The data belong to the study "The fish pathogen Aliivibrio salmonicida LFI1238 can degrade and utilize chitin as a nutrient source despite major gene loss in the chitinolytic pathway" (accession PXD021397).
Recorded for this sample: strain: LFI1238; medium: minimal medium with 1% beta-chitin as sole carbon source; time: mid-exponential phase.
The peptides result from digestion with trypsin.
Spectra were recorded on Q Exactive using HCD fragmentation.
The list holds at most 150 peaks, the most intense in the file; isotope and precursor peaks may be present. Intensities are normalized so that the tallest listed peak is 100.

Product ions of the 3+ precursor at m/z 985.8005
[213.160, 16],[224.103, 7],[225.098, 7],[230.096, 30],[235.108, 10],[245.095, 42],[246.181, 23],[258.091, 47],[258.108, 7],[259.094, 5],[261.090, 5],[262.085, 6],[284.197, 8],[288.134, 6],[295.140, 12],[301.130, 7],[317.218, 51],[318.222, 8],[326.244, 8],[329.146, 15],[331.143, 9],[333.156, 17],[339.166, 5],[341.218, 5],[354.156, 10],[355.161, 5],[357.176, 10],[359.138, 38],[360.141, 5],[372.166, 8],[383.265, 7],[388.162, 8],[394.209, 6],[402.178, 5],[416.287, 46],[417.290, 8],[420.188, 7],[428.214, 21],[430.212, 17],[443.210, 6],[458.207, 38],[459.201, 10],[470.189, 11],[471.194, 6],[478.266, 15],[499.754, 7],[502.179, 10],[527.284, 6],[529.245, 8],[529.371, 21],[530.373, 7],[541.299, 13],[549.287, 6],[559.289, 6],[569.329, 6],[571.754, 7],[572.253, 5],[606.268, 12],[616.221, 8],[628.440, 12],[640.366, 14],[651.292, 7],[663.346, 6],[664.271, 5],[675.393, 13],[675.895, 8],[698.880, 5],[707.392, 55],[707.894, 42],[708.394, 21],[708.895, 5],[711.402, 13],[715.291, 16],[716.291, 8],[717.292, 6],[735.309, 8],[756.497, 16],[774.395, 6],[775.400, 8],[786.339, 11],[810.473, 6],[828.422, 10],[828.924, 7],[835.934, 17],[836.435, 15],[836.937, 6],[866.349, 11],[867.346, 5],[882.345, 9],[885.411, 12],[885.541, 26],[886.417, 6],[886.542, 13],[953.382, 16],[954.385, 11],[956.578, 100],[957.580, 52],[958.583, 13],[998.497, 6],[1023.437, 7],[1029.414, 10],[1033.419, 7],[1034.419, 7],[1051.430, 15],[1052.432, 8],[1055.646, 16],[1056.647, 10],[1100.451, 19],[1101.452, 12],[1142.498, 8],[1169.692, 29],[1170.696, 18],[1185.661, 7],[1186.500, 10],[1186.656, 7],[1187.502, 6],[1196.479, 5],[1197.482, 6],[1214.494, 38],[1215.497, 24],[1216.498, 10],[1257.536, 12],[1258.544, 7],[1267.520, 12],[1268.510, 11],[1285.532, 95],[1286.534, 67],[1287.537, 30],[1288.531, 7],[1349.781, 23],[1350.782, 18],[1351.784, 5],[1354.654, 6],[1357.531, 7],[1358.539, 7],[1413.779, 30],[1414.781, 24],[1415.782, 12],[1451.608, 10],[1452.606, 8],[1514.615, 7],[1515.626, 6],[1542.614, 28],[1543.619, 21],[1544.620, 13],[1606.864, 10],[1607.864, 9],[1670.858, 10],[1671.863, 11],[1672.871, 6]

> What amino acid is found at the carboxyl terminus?
K = lysine.

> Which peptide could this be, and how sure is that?
GQFSMEFSHYAPC[+57.0215]PM[+15.9949]NVAEQVIVAVK
Conf.: 0.99

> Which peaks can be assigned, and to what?
y2 (246.181), y3 (317.218), y4 (416.287), y5 (529.371), y6 (628.440), y7 (756.497), y8 (885.541), y9 (956.578), y10 (1055.646), y11 (1169.692), y13 (1413.779), y13 2+ (707.392), y15 (1670.858), y15 2+ (835.934), b3 (333.156), b4 (420.188), b9 (1051.430), b10 (1214.494), b11 (1285.532), b13 (1542.614), b19 2+ (1100.451), y13-CH4SO (1349.781), y13-CH4SO 2+ (675.393), y13-NH3 2+ (698.880), y15-CH4SO (1606.864), b4-H2O (402.178), b9-H2O (1033.419), b10-H2O (1196.479), b11-H2O (1267.520), a9 (1023.437), a10 (1186.500), a11 (1257.536), a13 (1514.615), internal VI (213.160), internal SH (225.098), internal PC[+57.0215]-CO (230.096), internal FS (235.108), internal PM[+15.9949] (245.095), internal PC[+57.0215] (258.091), internal EQ (258.108), internal ME (261.090), internal M[+15.9949]N (262.085), internal IVA (284.197), internal HY (301.130), internal AEQ (329.146), internal EQV-H2O (339.166), internal QVI (341.218), internal FSH-H2O (354.156), internal EQV (357.176), internal PM[+15.9949]N (359.138), internal FSH (372.166), internal VIVA (383.265), internal SHY (388.162), internal VAEQ (428.214), internal PM[+15.9949]NV (458.207), internal SHYA (459.201), internal PC[+57.0215]PM[+15.9949] (502.179), internal PM[+15.9949]NVA (529.245), internal PC[+57.0215]PM[+15.9949]N (616.221), internal PC[+57.0215]PM[+15.9949]NV (715.291), internal PC[+57.0215] isotope (259.094), y3 isotope (318.222), internal PM[+15.9949]N isotope (360.141), y4 isotope (417.290), y5 isotope (530.373), y13-CH4SO 2+ isotope (675.895), y13 2+ isotope (707.894), y13 2+ 2nd isotope (708.394), y13 2+ 3rd isotope (708.895), internal PC[+57.0215]PM[+15.9949]NV isotope (716.291), internal PC[+57.0215]PM[+15.9949]NV 2nd isotope (717.292), y15 2+ isotope (836.435), y15 2+ 2nd isotope (836.937), y8 isotope (886.542), y9 isotope (957.580), y9 2nd isotope (958.583), b9-H2O isotope (1034.419), b9 isotope (1052.432), y10 isotope (1056.647), y11 isotope (1170.696), a10 isotope (1187.502), b10-H2O isotope (1197.482), b10 isotope (1215.497), b10 2nd isotope (1216.498), a11 isotope (1258.544), b11 isotope (1286.534), b11 2nd isotope (1287.537), b11 3rd isotope (1288.531), y13-CH4SO isotope (1350.782), y13-CH4SO 2nd isotope (1351.784), y13 isotope (1414.781), y13 2nd isotope (1415.782), a13 isotope (1515.626), b13 isotope (1543.619), b13 2nd isotope (1544.620), y15-CH4SO isotope (1607.864), y15 isotope (1671.863), y15 2nd isotope (1672.871)

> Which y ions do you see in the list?
y2, y3, y4, y5, y6, y7, y8, y9, y10, y11, y13 and y15.